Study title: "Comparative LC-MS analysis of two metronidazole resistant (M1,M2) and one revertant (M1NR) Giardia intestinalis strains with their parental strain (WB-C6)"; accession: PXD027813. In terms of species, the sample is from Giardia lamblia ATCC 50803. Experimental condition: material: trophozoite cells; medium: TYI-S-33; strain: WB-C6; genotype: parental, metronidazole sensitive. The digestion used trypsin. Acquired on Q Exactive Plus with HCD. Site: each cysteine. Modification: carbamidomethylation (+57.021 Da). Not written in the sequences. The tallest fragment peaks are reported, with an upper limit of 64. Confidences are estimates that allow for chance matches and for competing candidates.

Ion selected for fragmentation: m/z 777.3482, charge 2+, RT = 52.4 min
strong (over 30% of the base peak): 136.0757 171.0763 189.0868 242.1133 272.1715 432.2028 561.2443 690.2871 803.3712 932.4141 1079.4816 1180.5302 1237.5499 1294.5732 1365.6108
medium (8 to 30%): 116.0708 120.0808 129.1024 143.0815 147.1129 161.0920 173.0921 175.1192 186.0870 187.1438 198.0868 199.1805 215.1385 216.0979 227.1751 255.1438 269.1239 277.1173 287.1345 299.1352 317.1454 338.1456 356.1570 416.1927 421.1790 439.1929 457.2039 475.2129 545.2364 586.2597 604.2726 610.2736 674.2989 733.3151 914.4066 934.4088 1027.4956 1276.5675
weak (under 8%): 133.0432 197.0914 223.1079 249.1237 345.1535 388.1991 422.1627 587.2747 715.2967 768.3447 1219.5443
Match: STAGGTFEIEECPR
ID confidence: confident, 99%
Molecular formula: C64H100N18O25S | Error: -0.6 ppm | Intensity explained: 79% | Bonds covered: 12 of 13 | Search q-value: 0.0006 | Species: Giardia intestinalis | Measured neutral mass: 1552.682 Da | Residues the ladder does not order: S1-T2
Peak labels: 175.1192 y1; 272.1715 y2; 432.2028 y3; 561.2443 y4; 690.2871 y5; 803.3712 y6; 932.4141 y7; 1079.4816 y8; 1180.5302 y9; 1237.5499 y10; 1294.5732 y11; 1365.6108 y12; 189.0868 b2; 317.1454 b4; 475.2129 b6; 255.1438 y2-NH3; 914.4066 y7-H2O; 1219.5443 y10-H2O; 610.2736 y10-H2O^2; 1276.5675 y11-H2O; 674.2989 y12-H2O^2; 171.0763 b2-H2O; 242.1133 b3-H2O; 299.1352 b4-H2O; 356.1570 b5-H2O; 457.2039 b6-H2O; 604.2726 b7-H2O; 733.3151 b8-H2O; 161.0920 a2; 768.3447 prec-H2O^2; 173.0921 int. TA; 186.0870 int. AGG; 198.0868 int. GGT-H2O; 216.0979 int. GGT; 249.1237 int. TF; 277.1173 int. FE; 287.1345 int. TAGG; 120.0808 imm. F; 133.0432 imm. C(cam)